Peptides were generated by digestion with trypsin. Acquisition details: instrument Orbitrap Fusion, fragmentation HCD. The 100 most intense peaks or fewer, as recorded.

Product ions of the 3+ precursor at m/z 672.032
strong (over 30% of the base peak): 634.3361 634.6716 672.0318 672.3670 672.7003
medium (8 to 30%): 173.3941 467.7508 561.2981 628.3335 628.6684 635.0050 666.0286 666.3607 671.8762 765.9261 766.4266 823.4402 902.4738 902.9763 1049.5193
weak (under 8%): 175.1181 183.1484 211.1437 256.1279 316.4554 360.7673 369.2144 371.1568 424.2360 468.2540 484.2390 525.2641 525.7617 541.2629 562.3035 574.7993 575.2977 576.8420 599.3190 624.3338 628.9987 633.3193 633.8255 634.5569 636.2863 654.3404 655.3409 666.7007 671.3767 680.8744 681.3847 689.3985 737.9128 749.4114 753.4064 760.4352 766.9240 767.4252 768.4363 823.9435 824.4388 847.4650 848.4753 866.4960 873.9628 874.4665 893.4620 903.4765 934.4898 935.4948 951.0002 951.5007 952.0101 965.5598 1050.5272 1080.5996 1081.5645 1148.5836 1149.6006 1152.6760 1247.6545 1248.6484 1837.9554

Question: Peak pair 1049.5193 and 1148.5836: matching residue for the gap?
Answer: The gap comes to 99.0643. The residue that fits is valine (V), residue mass 99.0684.

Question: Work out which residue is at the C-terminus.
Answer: It is arginine (R).

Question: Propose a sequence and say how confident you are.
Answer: LPGTN[Deamidated]GLLVVN[Deamidated]SSAKPSTTR (confident)

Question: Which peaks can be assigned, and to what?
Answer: 175.1181 = y1 +R; 561.2981 = y5; 689.3985 = y6 +K; 760.4352 = y7 +A; 847.4650 = y8 +S; 424.2360 = y8(2+); 934.4898 = y9 +S; 467.7508 = y9(2+); 1049.5193 = y10 +N[Deamidated]; 525.2641 = y10(2+); 1148.5836 = y11 +V; 574.7993 = y11(2+); 1247.6545 = y12 +V; 624.3338 = y12(2+); 680.8744 = y13(2+) +L; 765.9261 = y15(2+) +GL; 823.4402 = y16(2+) +N[Deamidated]; 873.9628 = y17(2+) +T; 902.4738 = y18(2+) +G; 951.0002 = y19(2+) +P; 634.3361 = y19(3+); 211.1437 = b2 +LP; 369.2144 = b4 +GT; 484.2390 = b5 +N[Deamidated]; 541.2629 = b6 +G; 654.3404 = b7 +L; 866.4960 = b9 +LV; 965.5598 = b10 +V; 1080.5996 = b11 +N[Deamidated]; 893.4620 = y18-H2O(2+); 749.4114 = b8-H2O; 183.1484 = a2; 666.0286 = precursor-H2O(3+); 672.0318 = precursor(3+); 256.1279 = internal PGT; 371.1568 = internal PGTN[Deamidated]; 468.2540 = y9(2+) 13C; 525.7617 = y10(2+) 13C; 562.3035 = y5 13C; 575.2977 = y11(2+) 13C; 634.6716 = y19(3+) 13C; 635.0050 = y19(3+) 13C2; 655.3409 = b7 13C; 666.3607 = precursor-H2O(3+) 13C; 666.7007 = precursor-H2O(3+) 13C2; 672.3670 = precursor(3+) 13C; 672.7003 = precursor(3+) 13C2; 766.4266 = y15(2+) 13C; 766.9240 = y15(2+) 13C2; 767.4252 = y15(2+) 13C3; 823.9435 = y16(2+) 13C; 824.4388 = y16(2+) 13C2; 848.4753 = y8 13C; 874.4665 = y17(2+) 13C; 902.9763 = y18(2+) 13C; 903.4765 = y18(2+) 13C2; 935.4948 = y9 13C; 951.5007 = y19(2+) 13C; 952.0101 = y19(2+) 13C2; 1050.5272 = y10 13C; 1248.6484 = y12 13C